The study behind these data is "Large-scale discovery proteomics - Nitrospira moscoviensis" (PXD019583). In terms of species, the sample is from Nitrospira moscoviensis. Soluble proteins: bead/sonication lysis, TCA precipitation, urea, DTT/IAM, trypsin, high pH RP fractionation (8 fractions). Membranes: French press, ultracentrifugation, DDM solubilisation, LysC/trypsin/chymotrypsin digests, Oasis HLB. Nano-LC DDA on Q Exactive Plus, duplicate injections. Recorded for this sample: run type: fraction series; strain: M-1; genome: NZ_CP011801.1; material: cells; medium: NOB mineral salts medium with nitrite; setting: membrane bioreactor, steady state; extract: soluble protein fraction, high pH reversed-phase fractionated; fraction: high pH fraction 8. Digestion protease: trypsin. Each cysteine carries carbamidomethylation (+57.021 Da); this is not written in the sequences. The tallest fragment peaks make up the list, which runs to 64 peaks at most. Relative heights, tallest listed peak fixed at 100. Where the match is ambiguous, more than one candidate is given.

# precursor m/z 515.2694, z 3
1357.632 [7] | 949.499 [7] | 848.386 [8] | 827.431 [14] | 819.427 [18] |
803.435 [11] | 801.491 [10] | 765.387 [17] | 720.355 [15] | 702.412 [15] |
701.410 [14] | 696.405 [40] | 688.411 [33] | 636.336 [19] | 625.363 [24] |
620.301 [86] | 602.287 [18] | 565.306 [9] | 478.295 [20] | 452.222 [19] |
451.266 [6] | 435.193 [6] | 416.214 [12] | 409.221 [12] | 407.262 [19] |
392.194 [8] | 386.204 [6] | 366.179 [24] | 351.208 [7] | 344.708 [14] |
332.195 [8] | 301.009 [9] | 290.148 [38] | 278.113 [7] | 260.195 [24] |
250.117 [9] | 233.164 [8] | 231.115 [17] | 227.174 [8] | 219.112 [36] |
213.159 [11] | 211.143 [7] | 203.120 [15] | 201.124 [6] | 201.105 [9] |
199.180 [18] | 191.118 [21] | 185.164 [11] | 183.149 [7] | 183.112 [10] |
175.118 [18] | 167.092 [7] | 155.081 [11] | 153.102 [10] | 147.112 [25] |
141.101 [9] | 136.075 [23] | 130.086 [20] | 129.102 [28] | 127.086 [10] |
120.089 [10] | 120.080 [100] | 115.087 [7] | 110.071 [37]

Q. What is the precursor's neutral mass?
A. 1542.786 Da, found by subtracting 1.00728 from the m/z and multiplying the difference by 3.

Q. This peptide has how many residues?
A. A total of 14 residues.

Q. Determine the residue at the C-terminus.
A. Lysine [K].

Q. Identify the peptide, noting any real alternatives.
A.
- KAESFGPMAFAFIK (prob. 99%)

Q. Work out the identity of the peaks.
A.
ion	m/z
immonium F	120.080
b6	620.301
y6	696.405
AFA internal	290.148
y1-H2O	129.102
y1	147.112
y5	625.363
y2	260.195
FAF internal	366.179
y4	478.295
y1-NH3	130.086
y3	407.262
b6-H2O	602.287
y7	827.431
b4	416.214
b2-NH3	183.112
b8	848.386
AFI internal	332.195

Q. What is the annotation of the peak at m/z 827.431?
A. The peak at m/z 827.431 comes from y7, that is, the last 7 residues (MAFAFIK), charge 1+.